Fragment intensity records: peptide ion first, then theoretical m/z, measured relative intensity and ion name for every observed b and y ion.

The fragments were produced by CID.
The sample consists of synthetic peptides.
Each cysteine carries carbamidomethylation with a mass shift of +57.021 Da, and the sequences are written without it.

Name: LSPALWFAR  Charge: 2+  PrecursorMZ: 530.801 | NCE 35
175.119=37 y1+
201.123=230 b2+
246.156=69 y2+
290.156=1 y4++
298.176=5 b3+
346.698=6 y5++
369.213=77 b4+
382.216=3 y6++
393.224=254 y3+
430.742=10000 y7++
474.259=186 y8++
482.297=385 b5+
579.304=588 y4+
668.377=177 b6+
692.388=264 y5+
763.425=67 y6+
815.445=72 b7+
860.478=1011 y7+
886.482=61 b8+
947.510=34 y8+

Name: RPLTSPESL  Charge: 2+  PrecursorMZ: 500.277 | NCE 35
219.134=4163 y2+
254.161=650 b2+
278.166=24 b5++
326.692=160 b6++
348.177=85 y3+
367.245=824 b3+
391.214=1035 b7++
434.730=10000 b8++
445.229=3516 y4+
468.293=2847 b4+
532.261=1711 y5+
555.325=5459 b5+
633.309=379 y6+
652.378=72 b6+
746.393=405 y7+
781.420=8789 b7+
843.446=11 y8+
868.452=3708 b8+

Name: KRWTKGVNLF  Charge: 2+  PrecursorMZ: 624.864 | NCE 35
279.170=150 y2+
285.203=314 b2+
339.203=69 y6++
350.716=213 b5++
379.227=35 b6++
389.727=108 y7++
393.213=195 y3+
428.761=544 b7++
471.283=275 b3+
485.783=1798 b8++
492.282=276 y4+
542.325=10000 b9++
549.303=117 y5+
560.817=891 y9++
572.330=473 b4+
677.398=277 y6+
700.425=1594 b5+
757.447=267 b6+
778.446=162 y7+
856.515=1639 b7+
964.525=464 y8+
970.558=237 b8+
1083.642=108 b9+
1120.626=53 y9+

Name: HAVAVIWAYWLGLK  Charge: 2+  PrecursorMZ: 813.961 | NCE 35
260.197=460 y2+
308.172=1379 b3+
317.218=1158 y3+
379.209=2378 b4+
389.224=527 b7++
430.302=1053 y4+
478.277=5142 b5+
506.274=324 b9++
518.784=160 y8++
575.326=475 y9++
591.361=5088 b6+
599.314=592 b10++
616.382=2737 y5+
655.856=1149 b11++
660.379=656 y11++
684.367=993 b12++
709.913=1329 y12++
745.432=780 y13++
777.441=5850 b7+
779.445=5156 y6+
848.478=3191 b8+
850.482=5308 y7+
1011.541=1981 b9+
1036.562=10000 y8+
1149.646=8877 y9+
1197.620=1290 b10+
1248.714=3784 y10+
1310.704=1178 b11+
1319.751=7017 y11+
1367.726=1674 b12+
1418.819=7803 y12+
1480.810=1421 b13+
1489.857=760 y13+

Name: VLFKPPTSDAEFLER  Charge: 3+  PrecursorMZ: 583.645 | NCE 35
175.119=45 y1+
209.126=8 y3++
213.160=797 b2+
282.661=48 y4++
293.192=8 b5++
304.162=202 y2+
347.182=51 y5++
360.228=133 b3+
382.701=51 y6++
392.242=66 b7++
417.246=396 y3+
435.758=36 b8++
440.214=74 y7++
483.730=130 y8++
488.323=92 b4+
493.271=285 b9++
528.790=318 b10++
534.254=121 y9++
564.314=815 y4+
631.307=640 y11++
666.845=207 b12++
682.429=31 b6+
693.357=591 y5+
695.354=354 y12++
723.387=141 b13++
764.394=157 y6+
768.888=10000 y13++
783.476=124 b7+
787.909=41 b14++
825.430=625 y14++
870.508=55 b8+
879.421=134 y7+
966.453=76 y8+
985.535=82 b9+
1056.572=49 b10+
1067.500=5 y9+
1164.553=5 y10+
1185.615=41 b11+
1261.606=70 y11+
1332.683=3 b12+

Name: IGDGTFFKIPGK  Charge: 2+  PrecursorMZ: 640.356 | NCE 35
204.134=588 y2+
286.140=361 b3+
301.187=7358 y3+
343.161=118 b4+
345.221=232 y6++
414.271=1931 y4+
418.755=211 y7++
433.724=215 b8++
444.209=322 b5+
469.279=281 y8++
490.266=199 b9++
497.790=2766 y9++
538.792=259 b10++
542.366=1315 y5+
555.303=1387 y10++
567.303=189 b11++
583.814=1525 y11++
591.277=529 b6+
689.434=2058 y6+
738.346=574 b7+
836.503=2065 y7+
866.441=1689 b8+
937.551=530 y8+
979.525=10000 b9+
994.572=586 y9+
1076.578=234 b10+
1109.599=247 y10+
1133.599=755 b11+
1166.620=143 y11+

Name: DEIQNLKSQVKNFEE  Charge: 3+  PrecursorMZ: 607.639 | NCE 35
245.077=2173 b2+
277.103=250 y2+
358.161=1061 b3+
383.193=100 y6++
421.224=245 b7++
424.171=151 y3+
447.222=144 y7++
464.740=135 b8++
486.219=456 b4+
490.738=410 y8++
528.770=759 b9++
538.214=383 y4+
554.785=1451 y9++
578.304=1147 b10++
600.262=31 b5+
611.327=92 y10++
642.351=193 b11++
666.309=1593 y5+
668.349=2140 y11++
699.373=839 b12++
713.346=1289 b6+
732.378=3806 y12++
765.378=1571 y6+
772.907=2415 b13++
788.920=5479 y13++
837.428=10000 b14++
841.441=324 b7+
853.441=115 y14++
893.436=158 y7+
928.473=203 b8+
980.468=449 y8+
1056.532=160 b9+
1108.563=20 y9+
1155.600=338 b10+
1221.647=8 y10+
1283.695=11 b11+
1335.690=4 y11+
1397.738=1 b12+
1544.807=2 b13+

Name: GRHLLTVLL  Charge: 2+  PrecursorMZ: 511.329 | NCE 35
214.130=60 b2+
245.186=1880 y2+
289.182=18 b5++
339.706=238 b6++
344.254=218 y3+
351.189=48 b3+
389.240=3938 b7++
445.782=10000 b8++
464.273=448 b4+
482.819=761 y8++
558.386=202 y5+
577.357=1331 b5+
671.470=36 y6+
678.405=590 b6+
777.473=3523 b7+
808.529=154 y7+
890.557=418 b8+

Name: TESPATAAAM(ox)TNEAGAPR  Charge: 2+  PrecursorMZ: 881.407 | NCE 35
272.172=1770 y2+
318.130=135 b3+
343.209=655 y3+
400.230=1975 y4+
415.182=21 b4+
471.267=1727 y5+
486.219=271 b5+
517.240=20 y10++
587.267=527 b6+
588.277=164 y12++
600.310=790 y6+
638.801=237 y13++
658.304=1219 b7+
674.320=46 y14++
714.353=3687 y7+
722.846=10000 y15++
729.341=1582 b8+
766.362=5703 y16++
800.378=1058 b9+
815.401=2622 y8+
830.883=115 y17++
947.414=911 b10+
962.436=3350 y9+
1033.473=6230 y10+
1048.462=601 b11+
1104.510=6245 y11+
1162.505=356 b12+
1175.547=2917 y12+
1276.595=1917 y13+
1291.547=804 b13+
1347.632=250 y14+
1362.584=1036 b14+
1419.606=419 b15+
1444.685=378 y15+
1490.643=2343 b16+
1531.717=144 y16+
1587.696=75 b17+

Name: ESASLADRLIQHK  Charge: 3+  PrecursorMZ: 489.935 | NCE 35
147.113=632 y1+
206.619=88 y3++
217.082=342 b2+
263.161=503 y4++
284.172=671 y2+
288.119=342 b3+
319.703=494 y5++
375.151=336 b4+
397.753=4924 y6++
412.230=3826 y3+
455.267=6821 y7++
472.246=6924 b9++
525.314=3057 y4+
547.327=10000 y9++
559.272=148 b6+
590.844=7759 y10++
626.362=5679 y11++
638.398=2094 y5+
661.347=1667 b12++
669.878=922 y12++
674.299=158 b7+
794.500=121 y6+
830.400=109 b8+
909.526=49 y7+
943.484=30 b9+
980.564=30 y8+
1056.568=13 b10+

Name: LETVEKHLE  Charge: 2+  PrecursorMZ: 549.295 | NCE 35
243.134=2820 b2+
261.145=1641 y2+
328.174=27 y5++
344.182=1114 b3+
377.708=136 y6++
398.203=1534 y3+
419.227=3152 b7++
428.232=10000 y7++
443.250=243 b4+
475.769=7261 b8++
492.753=2389 y8++
526.298=2988 y4+
572.293=631 b5+
655.341=3391 y5+
700.388=236 b6+
754.409=2314 y6+
837.446=1632 b7+
855.457=6943 y7+
950.531=288 b8+
984.500=262 y8+